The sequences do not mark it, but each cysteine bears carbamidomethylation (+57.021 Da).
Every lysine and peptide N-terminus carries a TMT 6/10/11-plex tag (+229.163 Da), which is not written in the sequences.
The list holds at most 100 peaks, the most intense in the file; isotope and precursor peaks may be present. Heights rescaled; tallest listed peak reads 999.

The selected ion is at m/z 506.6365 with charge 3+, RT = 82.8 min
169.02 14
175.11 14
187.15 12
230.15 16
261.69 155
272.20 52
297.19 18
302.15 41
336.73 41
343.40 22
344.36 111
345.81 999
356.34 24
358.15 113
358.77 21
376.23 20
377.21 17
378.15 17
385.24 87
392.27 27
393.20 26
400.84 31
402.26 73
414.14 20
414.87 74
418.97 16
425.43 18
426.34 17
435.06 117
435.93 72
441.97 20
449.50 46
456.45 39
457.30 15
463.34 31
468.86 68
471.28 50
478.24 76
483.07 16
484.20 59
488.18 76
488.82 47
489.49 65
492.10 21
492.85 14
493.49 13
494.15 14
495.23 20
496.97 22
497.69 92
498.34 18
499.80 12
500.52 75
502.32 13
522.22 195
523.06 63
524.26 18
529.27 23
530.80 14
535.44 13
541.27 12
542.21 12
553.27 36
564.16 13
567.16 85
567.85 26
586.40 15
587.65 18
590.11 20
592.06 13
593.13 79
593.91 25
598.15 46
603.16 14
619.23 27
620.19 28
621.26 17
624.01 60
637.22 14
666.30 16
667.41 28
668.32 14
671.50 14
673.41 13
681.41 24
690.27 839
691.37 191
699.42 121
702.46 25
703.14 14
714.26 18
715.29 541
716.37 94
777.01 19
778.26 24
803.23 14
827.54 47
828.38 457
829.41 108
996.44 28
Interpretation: LWWLPAHLPR (0.99)
Formula: C73[13C]4H113N18[15N]O13
Precursor mass error: +0.5 ppm
Matched intensity: 61%
Bond coverage: 7 of 9
Source protein: NACHT and WD repeat domain-containing protein 2 (Nwd2, Q6P5U7)
Location: 528-537
Species: Mus musculus
Annotation: [(261.69, "y4(2+)"), (272.20, "y2"), (345.81, "y6(2+)"), (358.15, "b3(2+)"), (385.24, "y3"), (402.26, "y7(2+)"), (463.34, "b5(2+)"), (522.22, "y4"), (523.06, "y4 isotope"), (529.27, "b2"), (567.16, "b7(2+)"), (690.27, "y6"), (691.37, "y6 isotope"), (715.29, "b3"), (716.37, "b3 isotope"), (828.38, "b4"), (829.41, "b4 isotope"), (996.44, "b6")]

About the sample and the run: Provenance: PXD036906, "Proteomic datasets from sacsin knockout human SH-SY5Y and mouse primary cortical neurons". Biological source: Mus musculus. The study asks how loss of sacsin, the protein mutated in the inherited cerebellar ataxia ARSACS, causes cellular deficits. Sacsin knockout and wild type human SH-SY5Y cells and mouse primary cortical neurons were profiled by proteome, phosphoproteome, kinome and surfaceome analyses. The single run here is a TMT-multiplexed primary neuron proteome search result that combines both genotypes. Proteins were cut into peptides with trypsin. Note that fragmentation was by CID. Fragment tolerance: 0.5 m/z.